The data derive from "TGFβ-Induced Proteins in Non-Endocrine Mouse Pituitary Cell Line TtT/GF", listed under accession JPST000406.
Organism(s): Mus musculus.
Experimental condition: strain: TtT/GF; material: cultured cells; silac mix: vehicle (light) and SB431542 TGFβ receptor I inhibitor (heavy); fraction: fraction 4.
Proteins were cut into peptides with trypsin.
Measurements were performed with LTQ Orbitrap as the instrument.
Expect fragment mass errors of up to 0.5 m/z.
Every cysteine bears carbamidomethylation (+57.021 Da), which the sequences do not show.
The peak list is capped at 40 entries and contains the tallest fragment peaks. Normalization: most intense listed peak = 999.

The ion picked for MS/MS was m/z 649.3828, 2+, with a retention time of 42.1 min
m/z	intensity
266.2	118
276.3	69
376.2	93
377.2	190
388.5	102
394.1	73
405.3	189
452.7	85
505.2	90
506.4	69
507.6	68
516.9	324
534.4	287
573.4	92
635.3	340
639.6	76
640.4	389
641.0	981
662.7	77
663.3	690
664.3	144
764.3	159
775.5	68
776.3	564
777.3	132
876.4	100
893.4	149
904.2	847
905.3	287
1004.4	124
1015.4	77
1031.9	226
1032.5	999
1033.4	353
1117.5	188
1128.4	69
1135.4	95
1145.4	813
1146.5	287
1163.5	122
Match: R[Label:13C(6)]LEEELQQLK[Label:13C(6)]
Confidence: secure
Modifications: a heavy SILAC label on R1 and a heavy SILAC label on K10; Mass error: +5.4 ppm; Matched intensity: 83%; From protein: Cytoskeleton-associated protein 4 (Ckap4, Q8BMK4); Position in protein: 352-361; Protein's organism: Mus musculus; Precursor neutral mass: 1296.751 Da; Order taken from the database: none
Peak labels: {"266.2": "y2", "276.3": "b2", "376.2": "y3-18", "377.2": "a3", "394.1": "y3", "405.3": "b3", "452.7": "b7^2+", "505.2": "y4-17", "507.6": "b8-18^2+", "516.9": "b8^2+", "534.4": "b4", "573.4": "b9^2+", "635.3": "y5", "640.4": "precursor-18^2+", "663.3": "b5", "664.3": "b5 isotope", "764.3": "y6", "776.3": "b6", "777.3": "b6 isotope", "876.4": "y7-17 or a7", "893.4": "y7", "904.2": "b7", "905.3": "b7 isotope", "1004.4": "y8-18 or a8", "1015.4": "b8-17", "1032.5": "b8", "1033.4": "b8 isotope", "1117.5": "y9-18 or a9", "1128.4": "b9-17", "1135.4": "y9", "1145.4": "b9", "1146.5": "b9 isotope"}